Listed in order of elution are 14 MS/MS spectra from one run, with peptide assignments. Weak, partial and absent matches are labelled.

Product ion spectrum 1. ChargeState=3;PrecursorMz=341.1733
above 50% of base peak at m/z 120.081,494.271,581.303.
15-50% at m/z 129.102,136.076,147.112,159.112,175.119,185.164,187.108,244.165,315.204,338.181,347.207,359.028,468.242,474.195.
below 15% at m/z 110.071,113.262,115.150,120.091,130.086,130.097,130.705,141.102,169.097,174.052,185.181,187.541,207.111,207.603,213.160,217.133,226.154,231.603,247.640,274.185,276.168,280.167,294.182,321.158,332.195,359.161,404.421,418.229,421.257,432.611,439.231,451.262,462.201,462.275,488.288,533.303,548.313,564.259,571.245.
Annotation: y1 175.119; y2 338.181; y3 451.262; y4 548.313; b3 359.161; b4 474.195; b5 571.245; y2-NH3 321.158; immonium Y 136.076
Top candidate: DSRDPLYR (0.80)
Precursor neutral mass: 1020.498 Da

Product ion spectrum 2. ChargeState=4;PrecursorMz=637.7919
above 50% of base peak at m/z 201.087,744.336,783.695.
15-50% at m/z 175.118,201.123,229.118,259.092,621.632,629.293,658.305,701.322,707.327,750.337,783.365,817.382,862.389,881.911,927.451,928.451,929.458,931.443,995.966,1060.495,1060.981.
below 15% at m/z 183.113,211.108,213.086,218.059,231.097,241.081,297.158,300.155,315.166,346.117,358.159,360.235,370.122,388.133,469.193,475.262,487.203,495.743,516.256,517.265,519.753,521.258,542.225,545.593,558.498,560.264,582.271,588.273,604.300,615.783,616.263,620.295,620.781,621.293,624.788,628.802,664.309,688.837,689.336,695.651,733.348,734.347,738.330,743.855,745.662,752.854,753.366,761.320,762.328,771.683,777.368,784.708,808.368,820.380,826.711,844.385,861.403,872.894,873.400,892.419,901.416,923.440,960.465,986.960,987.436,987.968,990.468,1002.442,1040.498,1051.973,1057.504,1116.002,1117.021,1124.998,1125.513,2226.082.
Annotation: no assignments
Top candidate: none found
Precursor neutral mass: 2547.138 Da

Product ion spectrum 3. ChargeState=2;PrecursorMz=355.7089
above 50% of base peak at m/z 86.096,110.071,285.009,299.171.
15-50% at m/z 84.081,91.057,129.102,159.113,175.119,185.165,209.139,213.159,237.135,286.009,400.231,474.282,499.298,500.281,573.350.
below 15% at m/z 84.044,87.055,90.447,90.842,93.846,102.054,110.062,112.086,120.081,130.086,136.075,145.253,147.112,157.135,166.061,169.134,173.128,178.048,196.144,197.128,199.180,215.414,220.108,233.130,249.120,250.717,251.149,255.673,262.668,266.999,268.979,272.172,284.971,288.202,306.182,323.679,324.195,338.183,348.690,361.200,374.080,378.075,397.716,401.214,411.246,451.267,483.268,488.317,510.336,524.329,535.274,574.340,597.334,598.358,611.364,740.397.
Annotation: no assignments
Top candidate: not identified
Precursor neutral mass: 709.403 Da

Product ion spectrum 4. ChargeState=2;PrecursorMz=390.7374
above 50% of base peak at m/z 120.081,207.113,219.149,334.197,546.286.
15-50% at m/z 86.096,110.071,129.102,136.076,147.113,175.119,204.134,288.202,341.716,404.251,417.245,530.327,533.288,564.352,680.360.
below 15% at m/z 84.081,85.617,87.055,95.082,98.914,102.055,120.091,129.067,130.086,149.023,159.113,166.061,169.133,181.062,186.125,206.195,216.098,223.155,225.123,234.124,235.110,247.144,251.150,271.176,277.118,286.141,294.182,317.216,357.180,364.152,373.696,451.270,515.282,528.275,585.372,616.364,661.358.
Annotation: no assignments
Top candidate: no peptide assigned
Precursor neutral mass: 779.460 Da

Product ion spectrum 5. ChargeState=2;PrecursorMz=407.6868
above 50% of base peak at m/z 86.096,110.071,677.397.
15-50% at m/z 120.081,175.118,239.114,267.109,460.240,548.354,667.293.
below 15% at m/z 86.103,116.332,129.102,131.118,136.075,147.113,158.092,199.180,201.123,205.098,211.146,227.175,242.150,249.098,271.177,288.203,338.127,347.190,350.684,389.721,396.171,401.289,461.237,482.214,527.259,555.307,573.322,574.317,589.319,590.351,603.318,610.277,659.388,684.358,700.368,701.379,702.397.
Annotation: y1 175.118; y3 482.214; y5 610.277; y6 667.293; b2 205.098; y1-NH3 158.092; immonium F 120.081
Top candidate: FGGAFC[Carbamidomethyl]R (0.65)
Precursor neutral mass: 813.359 Da

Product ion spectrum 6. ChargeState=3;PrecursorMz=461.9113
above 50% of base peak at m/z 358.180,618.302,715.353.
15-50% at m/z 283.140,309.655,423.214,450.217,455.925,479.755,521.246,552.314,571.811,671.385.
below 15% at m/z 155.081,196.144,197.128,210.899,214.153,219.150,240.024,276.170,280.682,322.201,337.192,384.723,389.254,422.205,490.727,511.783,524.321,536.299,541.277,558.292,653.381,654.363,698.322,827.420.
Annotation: no assignments
Top candidate: unassigned
Precursor neutral mass: 1382.712 Da

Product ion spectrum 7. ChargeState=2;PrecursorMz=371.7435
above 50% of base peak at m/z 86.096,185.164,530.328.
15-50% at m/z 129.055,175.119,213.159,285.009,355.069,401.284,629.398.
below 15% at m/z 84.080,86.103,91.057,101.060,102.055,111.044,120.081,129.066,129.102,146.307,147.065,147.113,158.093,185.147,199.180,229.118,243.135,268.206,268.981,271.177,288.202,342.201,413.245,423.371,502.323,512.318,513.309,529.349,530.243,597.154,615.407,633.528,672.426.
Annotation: no assignments
Top candidate: no confident match
Precursor neutral mass: 741.472 Da

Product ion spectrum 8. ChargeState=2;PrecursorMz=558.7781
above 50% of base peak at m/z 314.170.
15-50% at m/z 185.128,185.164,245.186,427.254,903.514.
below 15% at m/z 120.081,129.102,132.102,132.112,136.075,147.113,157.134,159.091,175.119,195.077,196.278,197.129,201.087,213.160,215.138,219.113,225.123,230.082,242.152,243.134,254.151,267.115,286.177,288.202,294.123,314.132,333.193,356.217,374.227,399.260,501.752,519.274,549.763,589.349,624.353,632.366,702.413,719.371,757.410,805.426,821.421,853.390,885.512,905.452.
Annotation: no assignments
Top candidate: no peptide assigned
Precursor neutral mass: 1115.542 Da

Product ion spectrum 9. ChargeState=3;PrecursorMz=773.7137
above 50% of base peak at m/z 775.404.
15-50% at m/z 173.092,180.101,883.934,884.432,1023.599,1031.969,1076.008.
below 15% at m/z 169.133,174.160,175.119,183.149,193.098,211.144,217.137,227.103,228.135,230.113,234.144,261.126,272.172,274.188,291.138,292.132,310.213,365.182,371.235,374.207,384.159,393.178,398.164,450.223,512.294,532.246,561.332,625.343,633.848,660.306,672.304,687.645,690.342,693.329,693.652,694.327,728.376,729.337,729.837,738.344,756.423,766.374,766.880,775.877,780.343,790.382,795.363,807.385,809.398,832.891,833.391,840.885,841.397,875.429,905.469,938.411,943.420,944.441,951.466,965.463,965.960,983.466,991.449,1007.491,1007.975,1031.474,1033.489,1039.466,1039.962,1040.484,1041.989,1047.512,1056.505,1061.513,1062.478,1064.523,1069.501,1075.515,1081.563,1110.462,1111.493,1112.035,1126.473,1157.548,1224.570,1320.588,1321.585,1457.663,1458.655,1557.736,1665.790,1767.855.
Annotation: no assignments
Top candidate: no confident match
Precursor neutral mass: 2318.119 Da

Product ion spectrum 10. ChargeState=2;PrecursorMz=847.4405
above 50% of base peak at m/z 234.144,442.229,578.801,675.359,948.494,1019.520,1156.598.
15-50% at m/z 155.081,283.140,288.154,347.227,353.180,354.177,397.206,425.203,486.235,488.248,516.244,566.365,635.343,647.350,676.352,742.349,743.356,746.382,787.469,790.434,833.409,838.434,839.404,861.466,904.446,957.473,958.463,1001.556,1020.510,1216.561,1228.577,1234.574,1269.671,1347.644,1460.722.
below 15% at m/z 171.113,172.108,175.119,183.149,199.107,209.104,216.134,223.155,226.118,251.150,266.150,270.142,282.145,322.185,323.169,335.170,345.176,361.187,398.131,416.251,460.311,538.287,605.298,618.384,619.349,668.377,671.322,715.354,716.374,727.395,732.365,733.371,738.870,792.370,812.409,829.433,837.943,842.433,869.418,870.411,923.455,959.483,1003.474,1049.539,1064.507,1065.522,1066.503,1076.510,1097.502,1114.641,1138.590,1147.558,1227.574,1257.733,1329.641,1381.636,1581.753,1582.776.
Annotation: y2 234.144; y3 347.227; y6 618.384; y12++ 647.350; b7 842.433; b9 1076.510; b10 1147.558; b12 1347.644; b13 1460.722; y2-H2O 216.134; y4-H2O 416.251; b12-H2O 1329.641; precursor-H2O++ 838.434
Top candidate: RDEELAKSM[Oxidation]AISLSK (0.30)
Precursor neutral mass: 1692.866 Da

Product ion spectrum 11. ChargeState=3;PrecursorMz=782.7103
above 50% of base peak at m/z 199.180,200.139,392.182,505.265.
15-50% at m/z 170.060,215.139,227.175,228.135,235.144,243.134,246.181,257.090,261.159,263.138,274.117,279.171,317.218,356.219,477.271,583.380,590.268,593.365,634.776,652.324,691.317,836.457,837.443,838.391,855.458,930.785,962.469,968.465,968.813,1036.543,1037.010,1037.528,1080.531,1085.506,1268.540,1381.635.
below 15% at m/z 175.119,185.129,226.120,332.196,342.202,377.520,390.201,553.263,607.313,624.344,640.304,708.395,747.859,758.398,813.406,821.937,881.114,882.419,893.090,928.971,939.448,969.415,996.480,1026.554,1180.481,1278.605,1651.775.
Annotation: no assignments
Top candidate: no peptide assigned
Precursor neutral mass: 2345.109 Da
Part of the spectrum fits: LLEMNLMHAPQVADAILGNQMFTHYDR [z=4] - y1 175.119; b2 227.175; b3 356.219; y4 590.268; y5 691.317; y10 1268.540; y11 1381.635

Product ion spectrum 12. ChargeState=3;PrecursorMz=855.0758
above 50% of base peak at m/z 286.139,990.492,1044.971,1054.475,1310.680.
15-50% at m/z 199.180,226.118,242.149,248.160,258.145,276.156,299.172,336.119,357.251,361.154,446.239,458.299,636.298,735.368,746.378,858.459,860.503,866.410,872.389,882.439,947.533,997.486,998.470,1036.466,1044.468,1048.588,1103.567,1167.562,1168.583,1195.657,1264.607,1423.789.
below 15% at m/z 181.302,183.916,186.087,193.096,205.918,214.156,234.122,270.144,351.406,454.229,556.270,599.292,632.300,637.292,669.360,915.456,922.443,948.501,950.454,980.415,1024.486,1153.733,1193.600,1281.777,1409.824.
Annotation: no assignments
Top candidate: unknown
Precursor neutral mass: 2562.206 Da
Part of the spectrum fits: NALQELQQIIVTPIK [z=2] - b2 186.087; b3 299.172; y3 357.251; y4 458.299; b5 556.270; b6 669.360; y11 1281.777

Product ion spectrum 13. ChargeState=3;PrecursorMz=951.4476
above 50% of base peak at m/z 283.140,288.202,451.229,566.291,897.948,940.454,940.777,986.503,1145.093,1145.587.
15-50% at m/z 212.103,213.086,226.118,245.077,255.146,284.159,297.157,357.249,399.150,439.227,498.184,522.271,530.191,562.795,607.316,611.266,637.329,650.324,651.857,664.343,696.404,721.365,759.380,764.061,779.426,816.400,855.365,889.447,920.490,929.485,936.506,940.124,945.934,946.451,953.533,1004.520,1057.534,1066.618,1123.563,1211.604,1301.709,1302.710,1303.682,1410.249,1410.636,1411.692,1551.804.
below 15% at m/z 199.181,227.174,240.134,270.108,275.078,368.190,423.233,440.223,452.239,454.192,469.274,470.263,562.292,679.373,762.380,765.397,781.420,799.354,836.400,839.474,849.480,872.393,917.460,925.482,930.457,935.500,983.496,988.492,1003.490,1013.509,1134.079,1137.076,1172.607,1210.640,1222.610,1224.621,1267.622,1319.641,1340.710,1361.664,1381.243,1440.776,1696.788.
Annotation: no assignments
Top candidate: no confident match
Precursor neutral mass: 2851.321 Da

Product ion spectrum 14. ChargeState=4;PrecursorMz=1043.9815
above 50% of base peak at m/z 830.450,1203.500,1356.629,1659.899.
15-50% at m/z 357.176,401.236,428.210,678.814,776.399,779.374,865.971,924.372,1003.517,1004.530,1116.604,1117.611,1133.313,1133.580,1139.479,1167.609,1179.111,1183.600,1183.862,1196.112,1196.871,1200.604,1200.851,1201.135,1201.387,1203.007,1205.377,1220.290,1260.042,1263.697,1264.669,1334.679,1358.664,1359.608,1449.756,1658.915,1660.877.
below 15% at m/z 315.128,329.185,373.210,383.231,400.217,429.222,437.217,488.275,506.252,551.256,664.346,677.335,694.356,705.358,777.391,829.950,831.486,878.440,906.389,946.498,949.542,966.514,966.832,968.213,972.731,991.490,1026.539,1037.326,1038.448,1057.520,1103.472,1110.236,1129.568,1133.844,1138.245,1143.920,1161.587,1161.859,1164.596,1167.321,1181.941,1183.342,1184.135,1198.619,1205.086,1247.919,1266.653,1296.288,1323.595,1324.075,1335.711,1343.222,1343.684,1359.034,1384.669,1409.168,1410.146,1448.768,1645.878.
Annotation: no assignments
Top candidate: none found
Precursor neutral mass: 4171.897 Da

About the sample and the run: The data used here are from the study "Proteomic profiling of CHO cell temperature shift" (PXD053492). Organism(s): Cricetulus griseus. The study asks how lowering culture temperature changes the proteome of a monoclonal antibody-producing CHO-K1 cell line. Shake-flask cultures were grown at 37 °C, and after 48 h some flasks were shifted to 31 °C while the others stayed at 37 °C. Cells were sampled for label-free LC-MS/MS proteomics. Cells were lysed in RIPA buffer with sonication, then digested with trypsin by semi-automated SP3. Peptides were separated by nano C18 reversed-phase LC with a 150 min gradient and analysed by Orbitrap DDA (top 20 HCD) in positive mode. Proteolysis: trypsin. Precursors were fragmented using HCD; instrument: Orbitrap Eclipse.